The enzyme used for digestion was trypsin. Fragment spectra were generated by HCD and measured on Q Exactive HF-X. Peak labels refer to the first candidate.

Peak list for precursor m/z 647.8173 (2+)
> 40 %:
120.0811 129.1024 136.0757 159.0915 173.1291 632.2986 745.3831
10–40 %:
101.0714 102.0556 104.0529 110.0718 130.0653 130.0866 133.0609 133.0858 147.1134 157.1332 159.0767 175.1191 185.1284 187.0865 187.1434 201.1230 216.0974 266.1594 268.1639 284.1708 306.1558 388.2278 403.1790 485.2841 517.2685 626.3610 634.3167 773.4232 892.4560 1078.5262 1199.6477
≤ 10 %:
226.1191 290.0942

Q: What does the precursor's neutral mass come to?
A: First m/z − 1.00728, then × 2: 1293.620 Da.

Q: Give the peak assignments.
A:
102.0556  imm(E)
120.0811  imm(F)
159.0915  imm(W)
175.1191  y1
388.2278  y4
403.1790  b3
517.2685  y5
632.2986  y6
745.3831  y7
892.4560  y8
1078.5262  y9

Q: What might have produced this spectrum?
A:
* LCWFLDEAAAR - near certain

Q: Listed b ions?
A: b3.